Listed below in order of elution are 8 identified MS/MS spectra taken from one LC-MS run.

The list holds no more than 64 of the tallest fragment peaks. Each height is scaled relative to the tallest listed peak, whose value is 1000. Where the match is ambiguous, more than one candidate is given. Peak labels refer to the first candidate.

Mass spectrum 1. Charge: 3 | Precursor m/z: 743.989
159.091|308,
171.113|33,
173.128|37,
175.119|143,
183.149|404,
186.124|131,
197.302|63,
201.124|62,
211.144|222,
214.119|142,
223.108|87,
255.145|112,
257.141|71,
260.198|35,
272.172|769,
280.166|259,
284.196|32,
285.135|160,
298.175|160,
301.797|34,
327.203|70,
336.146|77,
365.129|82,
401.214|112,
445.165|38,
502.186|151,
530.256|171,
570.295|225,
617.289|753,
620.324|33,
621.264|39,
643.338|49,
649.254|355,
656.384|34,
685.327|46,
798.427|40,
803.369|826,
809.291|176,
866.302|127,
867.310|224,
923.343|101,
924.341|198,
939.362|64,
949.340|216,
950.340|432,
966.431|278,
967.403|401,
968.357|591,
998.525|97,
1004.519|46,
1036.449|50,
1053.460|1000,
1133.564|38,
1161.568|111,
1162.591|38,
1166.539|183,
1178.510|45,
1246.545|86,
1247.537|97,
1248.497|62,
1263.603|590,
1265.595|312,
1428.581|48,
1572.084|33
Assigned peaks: 175.119 y1 +R, 272.172 y2 +P, 401.214 y3 +E, 530.256 y4 +E, 617.289 y5 +S, 803.369 y6 +W, 966.431 y7 +Y, 1053.460 y8 +S, 1166.539 y9 +L, 1263.603 y10 +P, 285.135 b2 +HF, 445.165 b3 +C(cam), 502.186 b4 +G, 649.254 b5 +F, 809.291 b6 +C(cam), 866.302 b7 +G, 255.145 y2-NH3, 949.340 b8-H2O, 257.141 a2, 621.264 a5, 173.128 LS-CO internal, 183.149 PL-CO internal, 201.124 LS internal, 211.144 PL internal, 280.166 PLS-H2O internal, 298.175 PLS internal, 365.129 FC(cam)G internal, 159.091 imm(W)
First choice: HFC(cam)GFC(cam)GTPLSYWSEEPR
ID confidence: near certain

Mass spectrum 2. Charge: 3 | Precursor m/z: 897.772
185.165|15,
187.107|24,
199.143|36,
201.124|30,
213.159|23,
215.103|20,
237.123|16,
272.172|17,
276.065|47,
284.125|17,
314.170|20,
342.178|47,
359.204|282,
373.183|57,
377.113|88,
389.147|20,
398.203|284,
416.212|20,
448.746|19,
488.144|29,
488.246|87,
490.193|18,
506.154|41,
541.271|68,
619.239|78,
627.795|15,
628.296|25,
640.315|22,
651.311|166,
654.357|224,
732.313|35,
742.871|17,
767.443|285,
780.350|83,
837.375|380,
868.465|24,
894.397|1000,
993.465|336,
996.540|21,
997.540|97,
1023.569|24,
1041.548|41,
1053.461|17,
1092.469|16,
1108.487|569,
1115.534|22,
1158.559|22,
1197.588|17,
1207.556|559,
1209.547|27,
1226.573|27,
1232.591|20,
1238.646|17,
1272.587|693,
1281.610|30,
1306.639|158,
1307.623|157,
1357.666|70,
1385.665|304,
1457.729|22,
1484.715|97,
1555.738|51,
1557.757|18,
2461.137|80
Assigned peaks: 359.204 y3 +PSR, 488.246 y4 +E, 651.311 y5 +Y, 780.350 y6 +E, 837.375 y7 +G, 894.397 y8 +G, 993.465 y9 +V, 1108.487 y10 +D, 1207.556 y11 +V, 1306.639 y12 +V, 373.183 b3 +TRD, 541.271 b5 +PA, 654.357 b6 +L, 767.443 b7 +L, 448.746 b8^2 +E, 997.540 b9 +T, 1272.587 b11 +C(cam)D, 1385.665 b12 +I, 742.871 b13^2 +V, 342.178 y3-NH3, 627.795 b11-H2O^2, 185.165 IV-CO internal, 187.107 VD-CO internal, 199.143 VV internal, 213.159 IV internal, 215.103 VD internal, 276.065 C(cam)D internal, 284.125 DPA internal, 314.170 VVD internal, 377.113 TC(cam)D internal, 389.147 C(cam)DI internal, 490.193 TC(cam)DI internal, 506.154 ETC(cam)D internal
First choice: TRDPALLETC(cam)DIVVDVGGEYEPSR
ID confidence: near certain

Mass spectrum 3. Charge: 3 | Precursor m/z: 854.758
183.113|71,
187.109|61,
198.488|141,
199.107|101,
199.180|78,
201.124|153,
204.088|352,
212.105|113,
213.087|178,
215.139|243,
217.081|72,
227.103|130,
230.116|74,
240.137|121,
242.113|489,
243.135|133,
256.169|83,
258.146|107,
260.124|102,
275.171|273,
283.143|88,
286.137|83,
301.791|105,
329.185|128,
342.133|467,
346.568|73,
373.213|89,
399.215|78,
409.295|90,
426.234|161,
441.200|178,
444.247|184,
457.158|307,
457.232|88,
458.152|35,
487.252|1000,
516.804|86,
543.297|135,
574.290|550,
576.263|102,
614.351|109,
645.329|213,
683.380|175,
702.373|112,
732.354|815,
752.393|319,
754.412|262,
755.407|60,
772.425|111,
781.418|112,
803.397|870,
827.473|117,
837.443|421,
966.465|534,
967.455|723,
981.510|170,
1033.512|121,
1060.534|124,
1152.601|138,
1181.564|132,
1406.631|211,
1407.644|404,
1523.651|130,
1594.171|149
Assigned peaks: 275.171 y2 +QK, 487.252 y4 +PD, 574.290 y5 +S, 645.329 y6 +A, 732.354 y7 +S, 803.397 y8 +A, 966.465 y9 +Y, 1406.631 y13, 260.124 b3 +STA, 373.213 b4 +I, 444.247 b5 +A, 614.351 b7 +VA, 772.425 b9 +SA, 258.146 y2-NH3, 242.113 b3-H2O, 426.234 b5-H2O, 683.380 b8-H2O, 754.412 b9-H2O, 199.107 PE-CO internal, 212.105 ASA-H2O internal, 213.087 DP internal, 227.103 PE internal, 230.116 ASA internal, 329.185 AVAS internal, 342.133 DPE internal, 441.200 PEDV internal, 457.158 DPED internal
First choice: STAIAVASAVGIDPEDVYASASPDQK
ID confidence: near certain

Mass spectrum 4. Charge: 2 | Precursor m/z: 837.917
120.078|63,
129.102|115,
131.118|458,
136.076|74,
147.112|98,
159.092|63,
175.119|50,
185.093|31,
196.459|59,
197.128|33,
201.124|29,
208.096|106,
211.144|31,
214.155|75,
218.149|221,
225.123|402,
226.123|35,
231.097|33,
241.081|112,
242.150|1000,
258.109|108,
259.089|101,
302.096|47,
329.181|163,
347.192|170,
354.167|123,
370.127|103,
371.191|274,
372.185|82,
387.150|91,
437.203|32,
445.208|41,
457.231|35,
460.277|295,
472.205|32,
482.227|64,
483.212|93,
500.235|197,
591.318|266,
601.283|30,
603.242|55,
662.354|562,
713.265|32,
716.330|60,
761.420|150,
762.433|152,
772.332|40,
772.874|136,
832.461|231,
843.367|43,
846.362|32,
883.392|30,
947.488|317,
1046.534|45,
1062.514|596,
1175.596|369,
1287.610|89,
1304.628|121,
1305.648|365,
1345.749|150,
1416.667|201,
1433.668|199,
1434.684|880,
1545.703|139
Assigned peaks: 147.112 y1 +K, 218.149 y2 +A, 347.192 y3 +E, 460.277 y4 +L, 591.318 y5 +M, 662.354 y6 +A, 761.420 y7 +V, 832.461 y8 +A, 947.488 y9 +D, 1062.514 y10 +D, 1175.596 y11 +L, 1304.628 y12 +E, 1433.668 y13 +E, 242.150 b2 +LQ, 371.191 b3 +E, 500.235 b4 +E, 843.367 b7 +LDD, 129.102 y1-H2O, 201.124 y2-NH3, 329.181 y3-H2O, 1287.610 y12-NH3, 1416.667 y13-NH3, 225.123 b2-NH3, 354.167 b3-NH3, 482.227 b4-H2O, 483.212 b4-NH3, 214.155 a2, 258.109 QE internal, 302.096 DDA internal, 387.150 QEE internal, 445.208 AMLE internal
First choice: LQEELDDAVAMLEAK
ID confidence: near certain

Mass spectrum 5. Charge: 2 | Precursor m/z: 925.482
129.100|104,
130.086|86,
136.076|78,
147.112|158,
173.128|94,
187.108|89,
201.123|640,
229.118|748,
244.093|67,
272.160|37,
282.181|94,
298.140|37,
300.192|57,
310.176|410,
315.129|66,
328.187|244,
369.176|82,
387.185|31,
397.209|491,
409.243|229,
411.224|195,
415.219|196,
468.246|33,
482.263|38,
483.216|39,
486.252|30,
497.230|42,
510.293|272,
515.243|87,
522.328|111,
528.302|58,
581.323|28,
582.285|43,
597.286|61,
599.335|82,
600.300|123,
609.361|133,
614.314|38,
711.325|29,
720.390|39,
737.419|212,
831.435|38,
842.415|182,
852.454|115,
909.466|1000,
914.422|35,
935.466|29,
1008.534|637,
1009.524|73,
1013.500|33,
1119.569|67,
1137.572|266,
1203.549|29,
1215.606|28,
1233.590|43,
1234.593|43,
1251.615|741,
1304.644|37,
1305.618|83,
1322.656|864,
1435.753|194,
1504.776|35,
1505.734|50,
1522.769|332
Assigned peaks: 147.112 y1 +K, 310.176 y2 +Y, 409.243 y3 +V, 522.328 y4 +L, 609.361 y5 +S, 737.419 y6 +Q, 909.466 y8 +GD, 1008.534 y9 +V, 1137.572 y10 +E, 1251.615 y11 +N, 1322.656 y12 +A, 1435.753 y13 +L, 1522.769 y14 +S, 229.118 b2 +DI, 328.187 b3 +V, 415.219 b4 +S, 528.302 b5 +L, 599.335 b6 +A, 130.086 y1-NH3, 720.390 y6-NH3, 1119.569 y10-H2O, 1234.593 y11-NH3, 1304.644 y12-H2O, 1505.734 y14-NH3, 397.209 b4-H2O, 510.293 b5-H2O, 581.323 b6-H2O, 201.123 a2, 300.192 a3, 187.108 VS internal, 244.093 NE internal, 272.160 SLA internal, 315.129 ANE internal, 136.076 imm(Y)
First choice: DIVSLANEVGDQSLVYK
ID confidence: near certain

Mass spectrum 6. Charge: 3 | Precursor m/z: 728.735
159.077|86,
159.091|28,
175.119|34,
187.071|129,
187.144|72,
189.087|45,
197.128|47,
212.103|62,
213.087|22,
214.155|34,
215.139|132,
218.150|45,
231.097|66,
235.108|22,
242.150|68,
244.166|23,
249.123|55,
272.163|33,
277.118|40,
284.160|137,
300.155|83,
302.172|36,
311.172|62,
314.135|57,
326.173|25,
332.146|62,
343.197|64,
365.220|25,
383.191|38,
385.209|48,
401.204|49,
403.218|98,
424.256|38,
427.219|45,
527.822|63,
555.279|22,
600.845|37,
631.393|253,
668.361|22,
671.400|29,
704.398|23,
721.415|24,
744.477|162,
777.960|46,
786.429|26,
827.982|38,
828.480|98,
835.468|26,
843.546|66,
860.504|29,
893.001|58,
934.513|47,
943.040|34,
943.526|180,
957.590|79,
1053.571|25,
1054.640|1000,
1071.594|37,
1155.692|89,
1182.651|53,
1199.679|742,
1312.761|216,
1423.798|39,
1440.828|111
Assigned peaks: 218.150 y2 +AK, 365.220 y3 +F, 704.398 y6 +PEL, 860.504 y7 +R, 1199.679 y10 +PLE, 1312.761 y11 +L, 1440.828 y12 +Q, 827.982 y14^2 +TI, 187.071 b2 +DA, 300.155 b3 +I, 401.204 b4 +T, 1182.651 y10-NH3, 1423.798 y12-NH3, 934.513 y16-NH3^2, 383.191 b4-H2O, 159.077 a2, 272.163 a3, 314.135 TET-H2O internal, 332.146 TET internal, 343.197 TIQ internal
First choice: DAITETIQLPLERPELFAK
ID confidence: near certain

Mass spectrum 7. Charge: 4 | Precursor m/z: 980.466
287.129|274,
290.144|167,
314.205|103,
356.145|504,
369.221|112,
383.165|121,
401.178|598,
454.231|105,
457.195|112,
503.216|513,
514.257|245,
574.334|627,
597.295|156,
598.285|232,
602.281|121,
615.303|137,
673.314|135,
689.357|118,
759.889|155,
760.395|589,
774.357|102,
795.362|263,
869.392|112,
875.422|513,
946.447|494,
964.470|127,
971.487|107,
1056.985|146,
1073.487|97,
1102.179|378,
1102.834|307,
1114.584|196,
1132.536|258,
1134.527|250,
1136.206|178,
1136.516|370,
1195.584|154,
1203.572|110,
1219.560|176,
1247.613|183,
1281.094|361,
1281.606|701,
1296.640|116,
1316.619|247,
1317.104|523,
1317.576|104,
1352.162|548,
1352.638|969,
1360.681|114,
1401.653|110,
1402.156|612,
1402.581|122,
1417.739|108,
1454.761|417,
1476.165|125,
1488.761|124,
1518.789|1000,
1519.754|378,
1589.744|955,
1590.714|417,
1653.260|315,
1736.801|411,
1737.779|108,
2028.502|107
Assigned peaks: 574.334 y5, 689.357 y6 +D, 760.395 y7 +A, 875.422 y8 +D, 946.447 y9 +A, 1132.536 y10 +W, 1219.560 y11 +S, 1589.744 y14 +PSW, 795.362 y14^2, 1736.801 y15 +F, 1281.094 y22^2, 1316.619 y23^2 +A, 1352.162 y24^2 +A, 1401.653 y25^2 +V, 1102.179 y29^3, 401.178 b4, 514.257 b5 +I, 615.303 b6 +T, 383.165 b4-H2O, 597.295 b6-H2O, 598.285 b6-NH3, 356.145 PEE internal, 457.195 TPEE internal, 503.216 PEEF internal, 602.281 PEEFV internal, 673.314 PEEFVA internal, 1281.606 y22^2+i
First choice: NTGQITPEEFVAAGDYLTFKFPSWSWADADSPSKR
ID confidence: very likely

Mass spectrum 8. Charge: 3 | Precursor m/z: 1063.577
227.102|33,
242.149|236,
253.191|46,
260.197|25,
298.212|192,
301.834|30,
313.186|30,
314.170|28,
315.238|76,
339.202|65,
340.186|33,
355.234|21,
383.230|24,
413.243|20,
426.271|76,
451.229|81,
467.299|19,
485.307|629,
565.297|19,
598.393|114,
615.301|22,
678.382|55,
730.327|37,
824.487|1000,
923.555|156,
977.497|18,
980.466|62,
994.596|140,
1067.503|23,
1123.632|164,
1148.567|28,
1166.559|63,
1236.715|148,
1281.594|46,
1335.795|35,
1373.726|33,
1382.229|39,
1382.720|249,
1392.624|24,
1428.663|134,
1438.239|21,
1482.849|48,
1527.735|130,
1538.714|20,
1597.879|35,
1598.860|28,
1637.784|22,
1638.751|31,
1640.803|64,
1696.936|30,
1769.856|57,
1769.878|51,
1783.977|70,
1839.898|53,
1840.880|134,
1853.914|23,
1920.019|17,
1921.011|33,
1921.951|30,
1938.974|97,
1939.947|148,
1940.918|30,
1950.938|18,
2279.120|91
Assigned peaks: 260.197 y2 +LK, 485.307 y4 +PQ, 598.393 y5 +I, 824.487 y7 +PE, 923.555 y8 +V, 994.596 y9 +A, 1123.632 y10 +E, 1236.715 y11 +I, 1335.795 y12 +V, 1482.849 y13 +F, 1597.879 y14 +D, 1696.936 y15 +V, 1783.977 y16 +S, 1921.011 y17 +H, 1382.229 y25^2, 298.212 b3 +ALL, 426.271 b4 +Q, 1853.914 b17, 467.299 y4-H2O, 1373.726 y25-NH3^2, 227.102 PE internal, 242.149 LQ internal, 314.170 IEA internal, 339.202 LQP internal, 340.186 PEI internal, 355.234 LLQ internal, 565.297 PEIPQ internal, 615.301 PTTSLD internal, 678.382 PEIPQL internal
First choice: ALLQPTTSLDDLHSVDFVIEAVPEIPQLK
ID confidence: near certain

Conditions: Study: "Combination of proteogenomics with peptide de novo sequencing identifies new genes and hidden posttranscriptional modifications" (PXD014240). In terms of species, the sample is from Sordaria macrospora. Experimental condition: strain: R19027 (wild type); genotype: wild type; genome: PRJNA391581; material: mycelium; time: 7 days; medium: BMM liquid medium; method: trypsin digestion, pH 8. Digestion protease: trypsin.